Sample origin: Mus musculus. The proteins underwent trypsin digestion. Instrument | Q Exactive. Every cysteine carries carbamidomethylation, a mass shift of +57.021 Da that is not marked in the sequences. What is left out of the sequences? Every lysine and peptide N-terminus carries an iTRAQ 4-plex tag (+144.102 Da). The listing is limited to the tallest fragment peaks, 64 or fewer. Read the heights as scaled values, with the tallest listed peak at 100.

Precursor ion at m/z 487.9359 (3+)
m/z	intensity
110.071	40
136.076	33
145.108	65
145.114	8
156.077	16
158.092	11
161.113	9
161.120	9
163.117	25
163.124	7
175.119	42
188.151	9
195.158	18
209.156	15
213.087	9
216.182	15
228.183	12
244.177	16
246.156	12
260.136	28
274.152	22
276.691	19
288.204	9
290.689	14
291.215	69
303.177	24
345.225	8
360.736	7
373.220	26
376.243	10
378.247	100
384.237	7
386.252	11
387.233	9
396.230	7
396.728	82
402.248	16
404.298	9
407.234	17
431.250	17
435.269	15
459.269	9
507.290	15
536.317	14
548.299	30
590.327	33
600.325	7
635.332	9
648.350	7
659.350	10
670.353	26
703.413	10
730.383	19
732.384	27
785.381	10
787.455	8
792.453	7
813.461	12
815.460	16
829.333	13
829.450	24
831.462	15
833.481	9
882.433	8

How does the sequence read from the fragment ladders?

Neutral precursor mass: 1460.786 Da, from m/z 487.9359 at charge 3+.

y-ion series, C-terminus onward, starting at 19.018 (water plus a proton):
y1 291.215: +272.197 = K(+144.10)
y2 378.247: +87.032 = S
y3 507.290: +129.043 = E
y4 670.353: +163.063 = Y
y5 785.381: +115.028 = D
y6 882.433: +97.052 = P
Subtract the last y ion from the whole peptide (MH+): 579.36 = a gap, perhaps K(+144.10) + Y, after taking off the terminal +144.10

From these steps alone: {579.36}PDYESK.

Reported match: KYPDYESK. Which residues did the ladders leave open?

579.36 = (+144.10)-K(+144.10)Y (calculated 579.362)
The whole peptide comes to 1460.788 Da, against 1460.786 measured.

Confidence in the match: 0.99
Peak annotations: 136.076 is imm. Y, 145.108 is intact tag, 209.156 is b1++, 290.689 is b2++, 291.215 is y1, 378.247 is y2, 396.728 is b4++, 507.290 is y3, 670.353 is y4, 785.381 is y5, 792.453 is b4, 882.433 is y6